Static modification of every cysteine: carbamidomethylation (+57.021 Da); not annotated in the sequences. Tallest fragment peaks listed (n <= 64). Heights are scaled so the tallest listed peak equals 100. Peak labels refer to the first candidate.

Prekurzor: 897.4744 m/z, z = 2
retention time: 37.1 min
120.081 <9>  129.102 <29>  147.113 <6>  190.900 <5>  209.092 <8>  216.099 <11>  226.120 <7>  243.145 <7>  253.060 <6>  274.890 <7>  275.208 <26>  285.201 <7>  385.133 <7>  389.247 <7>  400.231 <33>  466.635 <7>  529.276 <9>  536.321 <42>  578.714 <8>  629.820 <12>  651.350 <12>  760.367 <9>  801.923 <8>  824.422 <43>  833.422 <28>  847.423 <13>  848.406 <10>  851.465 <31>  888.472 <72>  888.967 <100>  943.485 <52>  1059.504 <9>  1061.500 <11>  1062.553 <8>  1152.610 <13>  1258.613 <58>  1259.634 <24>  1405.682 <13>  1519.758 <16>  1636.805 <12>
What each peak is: 147.113 y1, 275.208 y2, 389.247 y3, 536.321 y4, 651.350 y5, 851.465 y7, 1152.610 y10, 285.201 b2, 400.231 b3, 529.276 b4, 943.485 b8, 1258.613 b11, 629.820 b11(2+), 1405.682 b12, 1519.758 b13, 760.367 b13(2+), 824.422 b14(2+), 129.102 y1-H2O, 888.472 parent-H2O(2+), 888.967 parent-NH3(2+), 243.145 NK internal, 120.081 immonium F
Call: RKDEISVDSLDFNKK
Reliability: near certain, 99%
Calculated mass: 1792.9319 Da
Error: +1.3 ppm
Matched intensity: 76%
Cleavages seen: 10 of 14
Source protein: Serine/threonine-protein phosphatase 2A 55 kDa regulatory subunit B delta isoform (PPP2R2D, Q66LE6)
Taxon: Homo sapiens
Stretches of unproven order: R1-K2, S6-D8, S9-L10

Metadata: Taxonomy: Homo sapiens. Proteins were cut into peptides with trypsin. How were the ions fragmented? By HCD.